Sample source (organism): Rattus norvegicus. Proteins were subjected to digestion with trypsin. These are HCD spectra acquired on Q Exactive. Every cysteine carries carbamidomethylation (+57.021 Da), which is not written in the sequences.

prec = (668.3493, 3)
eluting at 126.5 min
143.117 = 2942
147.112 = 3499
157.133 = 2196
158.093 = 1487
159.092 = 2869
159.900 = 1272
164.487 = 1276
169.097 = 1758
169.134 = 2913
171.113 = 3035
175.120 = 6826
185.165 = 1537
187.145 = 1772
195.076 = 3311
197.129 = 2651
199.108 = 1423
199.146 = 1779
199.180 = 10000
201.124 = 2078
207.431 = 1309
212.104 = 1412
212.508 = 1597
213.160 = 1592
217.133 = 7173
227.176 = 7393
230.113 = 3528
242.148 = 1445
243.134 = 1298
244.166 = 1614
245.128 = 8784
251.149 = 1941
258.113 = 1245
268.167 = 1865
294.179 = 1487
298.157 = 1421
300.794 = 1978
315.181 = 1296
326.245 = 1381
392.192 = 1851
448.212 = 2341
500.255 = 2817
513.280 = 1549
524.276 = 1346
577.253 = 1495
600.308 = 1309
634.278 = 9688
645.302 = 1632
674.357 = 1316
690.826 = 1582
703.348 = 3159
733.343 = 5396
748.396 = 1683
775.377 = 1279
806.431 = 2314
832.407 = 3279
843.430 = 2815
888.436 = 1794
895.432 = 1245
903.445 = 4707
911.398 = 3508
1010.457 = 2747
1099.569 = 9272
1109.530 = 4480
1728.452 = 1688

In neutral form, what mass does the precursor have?
2002.026 Da, i.e. (m/z − 1.00728) × 3.

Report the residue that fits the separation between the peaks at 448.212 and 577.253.
gap=129.041; residue=glutamate (E); residue mass=129.043

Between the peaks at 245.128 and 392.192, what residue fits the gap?
Between the peaks lies a gap of 147.064, matching phenylalanine (F), for which the residue mass is 147.068.

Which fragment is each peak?
y1 (175.120), y4 (448.212), y5 (577.253), y6 (634.278), y7 (733.343), y8 (832.407), y9 (903.445), y11 (1099.569), y15^2 (806.431), b2 (245.128), b3 (392.192), y1-17 (158.093), a2 (217.133), PTWK internal (513.280), W immonium (159.092)

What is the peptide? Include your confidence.
FPFPTWKPVAVVGEGTDR
Posterior probability: 0.99
Close rivals: none